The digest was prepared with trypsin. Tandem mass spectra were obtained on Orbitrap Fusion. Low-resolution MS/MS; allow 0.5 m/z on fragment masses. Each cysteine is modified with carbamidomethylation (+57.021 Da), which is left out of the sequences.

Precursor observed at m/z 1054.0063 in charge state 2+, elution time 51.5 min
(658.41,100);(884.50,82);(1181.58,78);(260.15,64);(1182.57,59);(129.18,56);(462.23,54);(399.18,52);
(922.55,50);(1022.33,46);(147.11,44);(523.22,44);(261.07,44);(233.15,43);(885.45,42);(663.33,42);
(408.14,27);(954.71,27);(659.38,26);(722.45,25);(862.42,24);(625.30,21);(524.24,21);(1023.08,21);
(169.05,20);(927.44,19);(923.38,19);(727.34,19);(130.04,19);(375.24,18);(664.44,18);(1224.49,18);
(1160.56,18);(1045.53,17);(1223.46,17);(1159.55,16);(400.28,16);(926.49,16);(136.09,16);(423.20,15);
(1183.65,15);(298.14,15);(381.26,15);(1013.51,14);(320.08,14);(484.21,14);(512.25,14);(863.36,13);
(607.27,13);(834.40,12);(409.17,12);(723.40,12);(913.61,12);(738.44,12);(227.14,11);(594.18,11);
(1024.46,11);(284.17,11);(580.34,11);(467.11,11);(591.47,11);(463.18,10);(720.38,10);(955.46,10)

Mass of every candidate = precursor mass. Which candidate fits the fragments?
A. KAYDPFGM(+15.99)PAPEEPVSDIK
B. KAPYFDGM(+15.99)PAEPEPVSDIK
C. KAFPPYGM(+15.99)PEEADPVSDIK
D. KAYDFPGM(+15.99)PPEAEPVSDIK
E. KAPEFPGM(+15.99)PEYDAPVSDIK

Choice B, KAPYFDGM(+15.99)PAEPEPVSDIK. Ion matches (b and y): 14 for A, 17 for B, 6 for C, 14 for D and 7 for E.

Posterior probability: 0.99
Ion assignments:
658.41  y6
884.50  y8
1181.58  y11
260.15  y2
1182.57  y11 iso1
129.18  y1-H2O
462.23  y4
147.11  y1
885.45  y8 iso1
954.71  y17²⁺
659.38  y6 iso1
722.45  b6
375.24  y3
1223.46  b11
926.49  b8
136.09  imm Y
1013.51  y9
512.25  b9²⁺
607.27  b5
723.40  b6 iso1
591.47  y11²⁺
463.18  y4 iso1